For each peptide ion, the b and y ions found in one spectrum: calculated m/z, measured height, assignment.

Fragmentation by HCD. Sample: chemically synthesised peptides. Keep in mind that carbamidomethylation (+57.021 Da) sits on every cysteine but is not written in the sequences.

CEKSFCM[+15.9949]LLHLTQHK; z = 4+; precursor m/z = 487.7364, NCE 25
147.113;36% (y1)
284.172;11% (y2)
290.081;14% (b2)
313.685;14% (y5^2)
326.642;9% (b5^2)
382.214;9% (y6^2)
406.657;11% (b6^2)
432.890;35% (y10^3)
438.756;29% (y7^2)
441.528;12% (b10^3)
479.223;95% (b11^3)
480.175;12% (b7^2)
481.913;44% (y11^3)
495.298;41% (y8^2)
513.278;44% (y4)
553.622;62% (y13^3)
568.816;100% (y9^2)
596.636;33% (y14^3)
601.278;11% (b14^3)
626.362;36% (y5)
648.831;62% (y10^2)
652.276;11% (b5)
661.788;38% (b10^2)
763.421;23% (y6)
765.881;27% (y12^2)
832.883;26% (b13^2)

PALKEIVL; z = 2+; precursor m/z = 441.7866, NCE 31
132.102;100% (y1)
169.097;55% (b2)
231.170;51% (y2)
270.163;12% (b5^2)
282.181;22% (b3)
326.705;38% (b6^2)
539.319;74% (b5)
652.403;99% (b6)
714.476;17% (y6)
751.471;44% (b7)
785.513;17% (y7)

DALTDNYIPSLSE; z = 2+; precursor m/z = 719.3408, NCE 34
148.060;54% (y1)
187.071;20% (b2)
235.092;100% (y2)
300.155;13% (b3)
348.177;12% (y3)
401.203;9% (b4)
435.209;5% (y4)
516.230;4% (b5)
532.261;93% (y5)
630.273;7% (b6)
645.345;9% (y6)
793.336;35% (b7)
906.420;7% (b8)

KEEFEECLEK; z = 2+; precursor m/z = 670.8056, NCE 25
147.113;30% (y1)
258.145;25% (b2)
276.155;18% (y2)
387.187;15% (b3)
389.239;7% (y3)
476.689;3% (b7^2)
534.256;5% (b4)
549.270;19% (y4)
597.753;3% (b9^2)
606.758;2% (y9^2)
663.298;12% (b5)
678.313;26% (y5)
792.341;12% (b6)
807.355;20% (y6)
952.372;10% (b7)
954.424;34% (y7)
1065.456;26% (b8)
1083.466;72% (y8)
1194.498;39% (b9)
1212.509;100% (y9)

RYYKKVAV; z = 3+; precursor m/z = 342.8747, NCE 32
118.086;75% (y1)
189.123;25% (y2)
306.169;4% (b4^2)
320.172;100% (b2)
370.216;50% (b5^2)
416.287;24% (y4)
419.750;44% (b6^2)
483.235;60% (b3)
544.382;8% (y5)
611.330;100% (b4)
739.425;38% (b5)

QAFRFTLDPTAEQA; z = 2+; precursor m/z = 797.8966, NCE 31
200.103;31% (b2)
218.114;25% (y2)
347.156;6% (y3)
418.193;3% (y4)
490.253;4% (b8^2)
503.272;4% (b4)
538.780;3% (b9^2)
589.304;7% (b10^2)
616.294;24% (y6)
624.815;5% (y11^2)
650.341;3% (b5)
689.344;4% (b12^2)
731.321;2% (y7)
751.389;6% (b6)
864.473;18% (b7)
979.500;100% (b8)
1076.552;2% (b9)
1177.600;13% (b10)
1248.622;19% (y11)
1377.680;21% (b12)
1395.690;2% (y12)

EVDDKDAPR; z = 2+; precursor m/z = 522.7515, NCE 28
175.119;13% (y1)
229.118;25% (b2)
272.172;29% (y2)
293.669;27% (y5^2)
343.209;75% (y3)
351.182;42% (y6^2)
408.696;95% (y7^2)
458.236;100% (y4)
586.331;36% (y5)
701.358;32% (y6)
702.294;32% (b6)
816.385;98% (y7)

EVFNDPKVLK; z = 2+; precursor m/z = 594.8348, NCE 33
147.113;33% (y1)
229.118;36% (b2)
260.197;18% (y2)
292.710;4% (y5^2)
359.265;14% (y3)
376.187;3% (b3)
407.245;5% (y7^2)
480.779;19% (y8^2)
487.360;4% (y4)
530.313;3% (y9^2)
584.413;100% (y5)
605.257;3% (b5)
699.440;18% (y6)
813.483;27% (y7)
929.473;4% (b8)
960.551;41% (y8)
1042.557;1% (b9)

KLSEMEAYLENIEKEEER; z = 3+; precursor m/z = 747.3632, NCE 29
175.119;88% (y1)
242.186;21% (b2)
304.162;33% (y2)
329.218;7% (b3)
345.674;7% (y5^2)
433.204;12% (y3)
466.738;11% (y7^2)
523.759;25% (y8^2)
562.247;32% (y4)
588.281;12% (y9^2)
589.301;9% (b5)
644.823;11% (y10^2)
690.342;75% (y5)
718.344;14% (b6)
726.354;37% (y11^2)
761.873;25% (y12^2)
789.381;42% (b7)
819.384;63% (y6)
826.394;26% (y13^2)
891.914;23% (y14^2)
932.468;33% (y7)
952.444;42% (b8)
956.436;18% (y15^2)
999.952;100% (y16^2)
1046.511;39% (y8)
1056.494;37% (y17^2)
1065.529;25% (b9)
1175.554;30% (y9)
1194.571;14% (b10)
1288.638;11% (y10)

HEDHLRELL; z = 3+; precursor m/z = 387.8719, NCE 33
132.102;73% (y1)
245.186;6% (y2)
260.101;33% (b4^2)
267.109;66% (b2)
382.136;77% (b3)
390.740;13% (y6^2)
394.694;91% (b6^2)
459.215;100% (b7^2)
515.757;15% (b8^2)
519.195;36% (b4)
530.330;82% (y4)
632.279;8% (b5)
643.414;90% (y5)
917.422;7% (b7)

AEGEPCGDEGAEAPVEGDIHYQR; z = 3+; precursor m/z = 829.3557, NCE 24
175.119;2% (y1)
201.087;19% (b2)
258.108;10% (b3)
302.154;2% (y4^2)
303.178;2% (y2)
358.696;3% (y5^2)
387.151;24% (b4)
444.720;2% (y7^2)
466.241;4% (y3)
509.241;3% (y8^2)
603.300;3% (y4)
607.302;29% (y10^2)
642.820;8% (y11^2)
644.234;2% (b6)
707.341;3% (y12^2)
716.384;3% (y5)
771.371;6% (y14^2)
816.283;5% (b8)
831.411;2% (y6)
835.892;3% (y15^2)
888.432;7% (y7)
893.406;3% (y16^2)
921.916;9% (y17^2)
945.325;2% (b9)
1001.932;6% (y18^2)
1002.347;1% (b10)
1010.913;2% (b20^2)
1017.475;6% (y8)
1050.458;100% (y19^2)
1073.384;3% (b11)
1116.543;2% (y9)
1143.490;11% (y21^2)
1202.427;3% (b12)
1213.596;12% (y10)
1273.464;8% (b13)
1284.633;3% (y11)

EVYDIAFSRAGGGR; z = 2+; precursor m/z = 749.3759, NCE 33
175.119;6% (y1)
229.118;12% (b2)
330.680;2% (y7^2)
346.183;4% (y4)
392.182;3% (b3)
404.215;2% (y8^2)
417.220;7% (y5)
439.733;4% (y9^2)
496.275;100% (y10^2)
507.209;11% (b4)
553.789;5% (y11^2)
620.293;3% (b5)
635.320;8% (y12^2)
660.354;2% (y7)
684.855;16% (y13^2)
691.330;2% (b6)
807.422;2% (y8)
878.459;4% (y9)
991.543;1% (y10)
1081.531;2% (b9)
1106.570;1% (y11)
1209.590;2% (b11)
1323.633;3% (b13)

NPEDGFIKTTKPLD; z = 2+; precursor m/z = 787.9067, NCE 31
212.103;18% (b2)
247.129;9% (y2)
341.146;12% (b3)
344.182;100% (y3)
456.173;12% (b4)
472.277;9% (y4)
513.194;5% (b5)
573.324;5% (y5)
617.838;5% (y11^2)
660.262;11% (b6)
674.372;16% (y6)
682.359;7% (y12^2)
721.388;5% (b13^2)
730.885;38% (y13^2)
773.346;11% (b7)
802.467;16% (y7)
901.441;4% (b8)
915.551;7% (y8)
1002.489;5% (b9)
1103.537;7% (b10)
1119.641;12% (y10)
1231.632;20% (b11)
1234.668;14% (y11)

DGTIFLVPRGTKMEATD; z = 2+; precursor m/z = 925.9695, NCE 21
647.340;33% (b6)
746.408;33% (b7)
773.408;33% (b14^2)
808.927;33% (b15^2)
859.451;33% (b16^2)
868.456;100% (y16^2)
1105.531;67% (y10)